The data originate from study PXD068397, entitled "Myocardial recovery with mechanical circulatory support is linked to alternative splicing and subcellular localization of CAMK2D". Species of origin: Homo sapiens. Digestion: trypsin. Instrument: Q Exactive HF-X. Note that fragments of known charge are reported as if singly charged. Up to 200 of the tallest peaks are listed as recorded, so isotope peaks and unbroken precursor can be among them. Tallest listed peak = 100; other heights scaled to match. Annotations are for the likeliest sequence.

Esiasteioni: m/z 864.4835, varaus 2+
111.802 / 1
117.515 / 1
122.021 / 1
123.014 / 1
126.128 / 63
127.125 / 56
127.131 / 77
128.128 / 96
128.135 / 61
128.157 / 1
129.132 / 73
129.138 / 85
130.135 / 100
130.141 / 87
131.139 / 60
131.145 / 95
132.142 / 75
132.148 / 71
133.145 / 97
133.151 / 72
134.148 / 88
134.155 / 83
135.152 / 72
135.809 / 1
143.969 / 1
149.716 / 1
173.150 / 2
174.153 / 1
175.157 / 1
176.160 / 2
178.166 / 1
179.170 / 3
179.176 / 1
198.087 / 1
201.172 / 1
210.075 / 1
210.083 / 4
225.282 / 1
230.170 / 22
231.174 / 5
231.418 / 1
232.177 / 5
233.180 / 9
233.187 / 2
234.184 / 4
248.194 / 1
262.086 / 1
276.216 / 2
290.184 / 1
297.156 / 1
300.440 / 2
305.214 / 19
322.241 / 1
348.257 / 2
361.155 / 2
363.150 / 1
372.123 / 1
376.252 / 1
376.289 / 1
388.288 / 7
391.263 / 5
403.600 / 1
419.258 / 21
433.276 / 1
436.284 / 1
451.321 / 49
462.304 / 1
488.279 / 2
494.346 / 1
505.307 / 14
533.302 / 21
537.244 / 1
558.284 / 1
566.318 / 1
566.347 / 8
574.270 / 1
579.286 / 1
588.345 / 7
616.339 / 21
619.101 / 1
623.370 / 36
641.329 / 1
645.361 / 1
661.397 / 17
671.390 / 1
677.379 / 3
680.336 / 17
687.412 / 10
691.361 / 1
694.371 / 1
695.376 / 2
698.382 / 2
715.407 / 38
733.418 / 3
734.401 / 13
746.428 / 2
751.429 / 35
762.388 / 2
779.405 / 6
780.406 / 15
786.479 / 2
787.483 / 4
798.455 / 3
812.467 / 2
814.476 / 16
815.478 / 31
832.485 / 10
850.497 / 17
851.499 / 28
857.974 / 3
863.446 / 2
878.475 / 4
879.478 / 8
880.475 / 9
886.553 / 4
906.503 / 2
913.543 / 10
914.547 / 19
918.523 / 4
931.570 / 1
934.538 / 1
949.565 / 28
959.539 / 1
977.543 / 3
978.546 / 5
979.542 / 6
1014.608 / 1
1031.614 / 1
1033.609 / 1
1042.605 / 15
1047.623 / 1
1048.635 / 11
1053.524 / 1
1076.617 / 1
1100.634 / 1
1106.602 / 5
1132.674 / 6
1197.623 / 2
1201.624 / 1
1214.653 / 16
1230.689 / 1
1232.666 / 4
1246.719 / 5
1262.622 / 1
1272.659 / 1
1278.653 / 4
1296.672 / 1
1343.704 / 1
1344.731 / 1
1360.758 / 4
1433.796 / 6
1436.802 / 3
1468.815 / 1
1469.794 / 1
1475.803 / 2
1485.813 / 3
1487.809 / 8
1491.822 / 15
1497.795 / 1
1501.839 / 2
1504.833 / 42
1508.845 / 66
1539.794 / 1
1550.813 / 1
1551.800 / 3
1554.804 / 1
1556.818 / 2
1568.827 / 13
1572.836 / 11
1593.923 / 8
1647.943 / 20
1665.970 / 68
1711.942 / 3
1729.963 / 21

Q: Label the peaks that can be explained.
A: y1 451.321; y2 566.347; y3 623.370; y4 751.429; y5 850.497; y6 949.565; y7 1048.635; b1 419.258; b2 533.302; b3 680.336; b4 779.405; b5 878.475; b6 977.543; y4-H2O 733.418; y4-NH3 734.401; y5-H2O 832.485; y7-NH3 1031.614; b3-CH4SO 616.339; b4-CH4SO 715.407; b5-CH4SO 814.476; b6-CH4SO 913.543; b6-H2O 959.539; a1 391.263; a2 505.307; NM[Oxidation]V internal 361.155; cleaved tag 305.214; tag reporter 126.128; tag reporter 127.125; tag reporter 127.131; tag reporter 128.128; tag reporter 128.135; tag reporter 129.132; tag reporter 129.138; tag reporter 130.135; tag reporter 130.141; tag reporter 131.139; tag reporter 131.145; tag reporter 132.142; tag reporter 132.148; tag reporter 133.145; tag reporter 133.151; tag reporter 134.148; tag reporter 134.155; tag reporter 135.152

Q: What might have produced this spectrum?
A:
1) [TMTpro]-NNM[Oxidation]VVVQGDK[TMTpro]	very strong, 99%